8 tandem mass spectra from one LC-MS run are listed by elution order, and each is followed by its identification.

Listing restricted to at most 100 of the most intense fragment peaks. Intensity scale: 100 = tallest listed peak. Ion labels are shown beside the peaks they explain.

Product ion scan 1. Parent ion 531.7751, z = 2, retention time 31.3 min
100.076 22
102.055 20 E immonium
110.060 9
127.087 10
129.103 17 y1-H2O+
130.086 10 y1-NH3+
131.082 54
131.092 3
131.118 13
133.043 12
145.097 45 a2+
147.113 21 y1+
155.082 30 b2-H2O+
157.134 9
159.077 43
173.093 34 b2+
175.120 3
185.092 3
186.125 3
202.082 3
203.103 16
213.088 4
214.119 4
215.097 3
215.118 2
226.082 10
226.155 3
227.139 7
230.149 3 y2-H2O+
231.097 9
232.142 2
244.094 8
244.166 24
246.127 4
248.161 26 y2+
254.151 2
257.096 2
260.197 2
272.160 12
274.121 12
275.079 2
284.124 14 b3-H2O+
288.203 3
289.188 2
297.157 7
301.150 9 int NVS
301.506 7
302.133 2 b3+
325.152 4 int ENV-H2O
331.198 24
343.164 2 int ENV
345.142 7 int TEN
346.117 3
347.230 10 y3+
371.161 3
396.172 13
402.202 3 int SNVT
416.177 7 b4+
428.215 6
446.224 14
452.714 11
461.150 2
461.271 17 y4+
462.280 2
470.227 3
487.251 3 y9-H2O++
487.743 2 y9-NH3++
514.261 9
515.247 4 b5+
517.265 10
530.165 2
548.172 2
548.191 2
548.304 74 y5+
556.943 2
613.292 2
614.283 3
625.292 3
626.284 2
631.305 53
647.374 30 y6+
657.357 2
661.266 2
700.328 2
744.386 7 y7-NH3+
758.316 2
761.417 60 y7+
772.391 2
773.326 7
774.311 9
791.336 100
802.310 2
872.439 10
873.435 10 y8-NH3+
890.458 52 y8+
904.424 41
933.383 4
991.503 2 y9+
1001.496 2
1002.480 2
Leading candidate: ATENVSNVTK
How sure: 99%
PTMs: none
Calculated monoisotopic mass: 1061.5353 Da
From protein: Mitochondrial ribosomal protein S35 (MRPS35, A0A1D5P7Q3)
Order taken from the database: none

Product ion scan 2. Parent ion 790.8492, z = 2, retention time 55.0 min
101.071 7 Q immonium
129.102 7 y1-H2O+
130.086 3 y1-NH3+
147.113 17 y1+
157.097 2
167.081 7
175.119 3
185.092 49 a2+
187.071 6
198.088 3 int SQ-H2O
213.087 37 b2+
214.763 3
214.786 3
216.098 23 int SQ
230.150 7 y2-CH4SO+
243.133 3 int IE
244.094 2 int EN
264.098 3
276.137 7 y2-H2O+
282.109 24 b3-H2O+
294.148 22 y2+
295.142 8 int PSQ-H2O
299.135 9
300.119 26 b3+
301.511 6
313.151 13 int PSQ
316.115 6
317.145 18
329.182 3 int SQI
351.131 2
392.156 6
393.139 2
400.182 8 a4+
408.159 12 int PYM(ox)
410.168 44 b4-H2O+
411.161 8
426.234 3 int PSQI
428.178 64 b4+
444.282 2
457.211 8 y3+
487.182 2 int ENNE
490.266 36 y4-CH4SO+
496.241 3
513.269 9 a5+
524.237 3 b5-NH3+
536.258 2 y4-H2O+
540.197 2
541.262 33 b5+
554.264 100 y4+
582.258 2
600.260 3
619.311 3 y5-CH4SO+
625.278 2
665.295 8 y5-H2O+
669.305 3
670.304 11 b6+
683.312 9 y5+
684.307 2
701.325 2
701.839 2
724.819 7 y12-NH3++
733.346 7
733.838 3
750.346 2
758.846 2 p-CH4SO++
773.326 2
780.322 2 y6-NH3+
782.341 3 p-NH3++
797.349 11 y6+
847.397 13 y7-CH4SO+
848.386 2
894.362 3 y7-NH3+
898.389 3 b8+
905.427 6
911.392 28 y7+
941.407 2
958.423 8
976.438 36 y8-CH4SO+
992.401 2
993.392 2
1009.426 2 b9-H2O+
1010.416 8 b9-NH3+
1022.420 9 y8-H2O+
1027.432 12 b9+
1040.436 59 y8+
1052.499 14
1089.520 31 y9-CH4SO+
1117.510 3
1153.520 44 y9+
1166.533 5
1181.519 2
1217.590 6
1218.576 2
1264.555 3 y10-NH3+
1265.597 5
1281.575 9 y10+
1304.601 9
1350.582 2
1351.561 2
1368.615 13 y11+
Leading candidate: DPSQIENNEPYM(ox)K
How sure: 99%
PTMs: oxidation on M12
Calculated monoisotopic mass: 1579.6824 Da
From protein: Eukaryotic translation initiation factor 3 subunit I (EIF3I, E1C6T8)
Order taken from the database: D1-P2

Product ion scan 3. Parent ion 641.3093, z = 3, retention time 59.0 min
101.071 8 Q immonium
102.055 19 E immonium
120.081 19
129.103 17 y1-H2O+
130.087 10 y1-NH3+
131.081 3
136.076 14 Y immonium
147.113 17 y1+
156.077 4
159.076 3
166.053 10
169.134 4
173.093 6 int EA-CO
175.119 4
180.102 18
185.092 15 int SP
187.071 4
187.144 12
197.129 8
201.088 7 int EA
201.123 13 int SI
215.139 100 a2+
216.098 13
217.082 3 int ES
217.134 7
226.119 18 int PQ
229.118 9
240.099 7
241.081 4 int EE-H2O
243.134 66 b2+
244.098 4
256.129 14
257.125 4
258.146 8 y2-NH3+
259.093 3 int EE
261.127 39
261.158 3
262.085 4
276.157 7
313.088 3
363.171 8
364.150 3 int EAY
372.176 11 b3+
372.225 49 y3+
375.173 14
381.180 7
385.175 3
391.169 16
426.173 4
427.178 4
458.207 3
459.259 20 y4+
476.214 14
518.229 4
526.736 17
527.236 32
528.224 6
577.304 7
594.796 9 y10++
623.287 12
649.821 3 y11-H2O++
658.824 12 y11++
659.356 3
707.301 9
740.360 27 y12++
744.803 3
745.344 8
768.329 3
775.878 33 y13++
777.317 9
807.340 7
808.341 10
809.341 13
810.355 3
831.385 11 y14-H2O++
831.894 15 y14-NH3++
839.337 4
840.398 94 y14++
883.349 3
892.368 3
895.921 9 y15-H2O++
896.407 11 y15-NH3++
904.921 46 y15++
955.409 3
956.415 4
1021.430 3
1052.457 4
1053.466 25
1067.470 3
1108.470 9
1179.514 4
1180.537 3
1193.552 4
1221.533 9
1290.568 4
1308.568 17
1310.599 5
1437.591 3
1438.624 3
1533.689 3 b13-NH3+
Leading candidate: LEEAYQERDESISPQK
How sure: 99%
PTMs: none
Calculated monoisotopic mass: 1920.9065 Da
Order taken from the database: E7-I12, P14-Q15

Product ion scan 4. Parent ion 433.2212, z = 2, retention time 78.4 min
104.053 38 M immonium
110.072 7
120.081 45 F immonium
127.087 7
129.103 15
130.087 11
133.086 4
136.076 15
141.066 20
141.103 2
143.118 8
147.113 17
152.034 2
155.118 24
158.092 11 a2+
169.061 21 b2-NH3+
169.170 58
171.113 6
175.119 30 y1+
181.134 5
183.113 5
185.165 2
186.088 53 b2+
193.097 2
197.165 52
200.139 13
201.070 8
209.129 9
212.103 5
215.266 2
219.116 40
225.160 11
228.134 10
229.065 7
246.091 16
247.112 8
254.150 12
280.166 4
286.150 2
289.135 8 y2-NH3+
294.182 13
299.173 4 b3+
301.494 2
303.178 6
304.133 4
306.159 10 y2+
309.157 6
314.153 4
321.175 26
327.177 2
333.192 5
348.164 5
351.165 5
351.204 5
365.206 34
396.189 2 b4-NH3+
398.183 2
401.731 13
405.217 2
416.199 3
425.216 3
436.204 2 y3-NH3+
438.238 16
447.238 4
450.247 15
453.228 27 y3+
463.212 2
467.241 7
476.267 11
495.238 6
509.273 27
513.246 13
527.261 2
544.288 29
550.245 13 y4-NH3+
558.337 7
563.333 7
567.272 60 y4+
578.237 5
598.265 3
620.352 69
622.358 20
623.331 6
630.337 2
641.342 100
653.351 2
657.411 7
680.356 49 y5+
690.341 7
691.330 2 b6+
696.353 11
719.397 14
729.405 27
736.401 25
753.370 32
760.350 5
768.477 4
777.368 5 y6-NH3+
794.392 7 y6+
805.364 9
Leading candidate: ANINFMR
How sure: 99%
PTMs: none
Calculated monoisotopic mass: 864.4276 Da
From protein: DNA-directed RNA polymerase III subunit RPC1 (POLR3A, Q5ZL98)
Order taken from the database: none

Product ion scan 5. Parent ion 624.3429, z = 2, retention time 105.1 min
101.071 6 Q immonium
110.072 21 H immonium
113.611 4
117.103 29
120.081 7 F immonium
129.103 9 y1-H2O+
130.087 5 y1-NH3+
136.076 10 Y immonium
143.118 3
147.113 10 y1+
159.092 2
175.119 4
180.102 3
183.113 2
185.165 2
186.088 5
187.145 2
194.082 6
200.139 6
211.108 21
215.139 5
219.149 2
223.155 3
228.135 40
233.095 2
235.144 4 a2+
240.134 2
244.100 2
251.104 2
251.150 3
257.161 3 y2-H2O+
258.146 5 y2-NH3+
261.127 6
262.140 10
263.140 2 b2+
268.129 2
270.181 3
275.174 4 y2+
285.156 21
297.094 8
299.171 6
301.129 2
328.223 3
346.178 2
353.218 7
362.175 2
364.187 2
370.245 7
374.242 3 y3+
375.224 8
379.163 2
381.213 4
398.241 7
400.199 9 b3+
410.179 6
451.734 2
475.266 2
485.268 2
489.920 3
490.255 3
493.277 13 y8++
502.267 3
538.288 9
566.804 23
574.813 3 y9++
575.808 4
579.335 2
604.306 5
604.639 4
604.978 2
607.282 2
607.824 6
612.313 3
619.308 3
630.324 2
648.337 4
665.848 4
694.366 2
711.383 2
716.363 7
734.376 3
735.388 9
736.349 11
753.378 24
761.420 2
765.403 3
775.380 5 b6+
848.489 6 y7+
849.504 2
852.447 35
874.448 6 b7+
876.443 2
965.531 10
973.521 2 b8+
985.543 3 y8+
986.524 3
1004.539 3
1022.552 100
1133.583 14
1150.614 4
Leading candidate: VYHIDFVVQK
How sure: 99%
PTMs: none
Calculated monoisotopic mass: 1246.6710 Da
Order taken from the database: I4-F6

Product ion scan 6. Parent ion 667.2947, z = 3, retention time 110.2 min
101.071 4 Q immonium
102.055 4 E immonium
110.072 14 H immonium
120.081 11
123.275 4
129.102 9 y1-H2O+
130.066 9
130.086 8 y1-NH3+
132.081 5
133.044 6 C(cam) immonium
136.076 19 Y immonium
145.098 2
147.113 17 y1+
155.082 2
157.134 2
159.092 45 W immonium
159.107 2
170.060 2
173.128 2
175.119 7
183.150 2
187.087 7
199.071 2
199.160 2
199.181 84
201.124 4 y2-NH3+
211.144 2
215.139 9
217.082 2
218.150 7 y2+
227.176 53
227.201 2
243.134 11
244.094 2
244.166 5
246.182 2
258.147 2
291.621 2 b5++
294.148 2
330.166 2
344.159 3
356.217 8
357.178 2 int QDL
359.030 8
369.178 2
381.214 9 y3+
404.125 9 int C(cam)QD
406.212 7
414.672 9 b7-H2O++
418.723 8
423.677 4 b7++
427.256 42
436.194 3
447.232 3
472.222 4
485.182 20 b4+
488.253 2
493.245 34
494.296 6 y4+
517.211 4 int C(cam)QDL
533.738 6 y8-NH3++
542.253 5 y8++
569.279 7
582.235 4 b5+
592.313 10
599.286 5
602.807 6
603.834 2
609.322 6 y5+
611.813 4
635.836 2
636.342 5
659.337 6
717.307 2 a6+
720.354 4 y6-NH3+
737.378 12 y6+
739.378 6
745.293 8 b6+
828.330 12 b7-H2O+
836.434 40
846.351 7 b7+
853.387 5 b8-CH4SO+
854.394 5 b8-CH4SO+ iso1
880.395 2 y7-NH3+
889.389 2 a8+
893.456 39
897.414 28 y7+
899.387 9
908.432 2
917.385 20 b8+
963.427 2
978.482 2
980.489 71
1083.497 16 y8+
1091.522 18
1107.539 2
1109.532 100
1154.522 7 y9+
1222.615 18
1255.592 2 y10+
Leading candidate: HAM(ox)EPYTAWC(cam)QDLYAK
How sure: 99%
PTMs: oxidation on M3 and carbamidomethylation on C10
Calculated monoisotopic mass: 1998.8604 Da
From protein: MICOS complex subunit (APOO, A0A8V0XI49)
Order taken from the database: H1-E4

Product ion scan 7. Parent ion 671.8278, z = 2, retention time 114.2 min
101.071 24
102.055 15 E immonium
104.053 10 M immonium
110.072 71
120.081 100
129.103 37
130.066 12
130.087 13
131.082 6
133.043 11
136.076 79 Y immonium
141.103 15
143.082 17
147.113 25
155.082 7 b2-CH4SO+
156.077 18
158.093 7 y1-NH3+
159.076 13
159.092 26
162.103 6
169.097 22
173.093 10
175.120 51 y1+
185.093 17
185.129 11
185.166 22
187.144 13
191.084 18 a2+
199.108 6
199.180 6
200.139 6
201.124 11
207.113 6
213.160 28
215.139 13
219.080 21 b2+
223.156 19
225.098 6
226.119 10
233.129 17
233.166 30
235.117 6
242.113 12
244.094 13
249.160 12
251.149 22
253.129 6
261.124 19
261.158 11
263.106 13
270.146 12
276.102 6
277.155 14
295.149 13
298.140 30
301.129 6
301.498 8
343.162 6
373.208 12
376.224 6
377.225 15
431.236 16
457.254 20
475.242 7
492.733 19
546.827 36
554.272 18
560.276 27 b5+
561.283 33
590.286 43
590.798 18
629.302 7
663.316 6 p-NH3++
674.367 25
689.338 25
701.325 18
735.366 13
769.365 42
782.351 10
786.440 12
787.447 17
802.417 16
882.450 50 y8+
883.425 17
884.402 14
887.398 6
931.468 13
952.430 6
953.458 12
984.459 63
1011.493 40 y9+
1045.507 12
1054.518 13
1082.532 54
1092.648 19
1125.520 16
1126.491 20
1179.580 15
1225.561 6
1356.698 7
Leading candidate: AM(ox)LEVM(ox)YGAGLR
How sure: 90%
PTMs: oxidation on M2 and oxidation on M6
Calculated monoisotopic mass: 1341.6421 Da
From protein: Tyrosine recombinase XerC (xerC, Q8X4T6)
Order taken from the database: A1-M2, M6-L11

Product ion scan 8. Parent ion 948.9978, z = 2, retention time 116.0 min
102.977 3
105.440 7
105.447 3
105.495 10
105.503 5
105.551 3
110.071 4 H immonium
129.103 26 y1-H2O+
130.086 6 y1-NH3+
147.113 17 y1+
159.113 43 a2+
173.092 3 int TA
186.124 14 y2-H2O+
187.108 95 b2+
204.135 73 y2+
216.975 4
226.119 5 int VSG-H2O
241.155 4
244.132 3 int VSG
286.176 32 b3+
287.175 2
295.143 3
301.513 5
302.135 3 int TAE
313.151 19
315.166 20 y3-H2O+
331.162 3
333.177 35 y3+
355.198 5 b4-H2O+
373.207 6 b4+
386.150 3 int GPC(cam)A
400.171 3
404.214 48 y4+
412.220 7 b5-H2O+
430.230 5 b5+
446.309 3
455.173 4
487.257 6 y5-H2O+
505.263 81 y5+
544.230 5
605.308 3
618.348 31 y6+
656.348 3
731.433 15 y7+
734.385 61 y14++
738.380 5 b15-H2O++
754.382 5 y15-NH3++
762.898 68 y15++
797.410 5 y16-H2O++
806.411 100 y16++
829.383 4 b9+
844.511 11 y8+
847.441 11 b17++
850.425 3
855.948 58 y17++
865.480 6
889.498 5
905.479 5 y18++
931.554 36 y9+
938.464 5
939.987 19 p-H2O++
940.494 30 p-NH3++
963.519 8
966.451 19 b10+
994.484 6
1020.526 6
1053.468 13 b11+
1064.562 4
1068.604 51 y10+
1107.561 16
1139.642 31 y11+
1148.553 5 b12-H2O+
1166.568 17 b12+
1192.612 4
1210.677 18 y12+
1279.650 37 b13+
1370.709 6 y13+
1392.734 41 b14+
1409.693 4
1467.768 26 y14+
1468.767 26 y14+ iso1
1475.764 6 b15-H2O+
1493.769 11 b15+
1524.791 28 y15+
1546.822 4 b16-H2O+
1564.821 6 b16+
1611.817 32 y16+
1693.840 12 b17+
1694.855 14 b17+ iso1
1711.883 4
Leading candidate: SVVSGPC(cam)AAHSLLITAEGK
How sure: 99%
PTMs: carbamidomethylation on C7
Calculated monoisotopic mass: 1895.9775 Da
Order taken from the database: none

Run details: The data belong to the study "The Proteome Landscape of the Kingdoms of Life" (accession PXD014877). Conditions of this sample: organism: Gallus gallus; fraction: high-pH fraction 7. The digest was prepared with trypsin. Instrument: Q Exactive (fragmentation by HCD).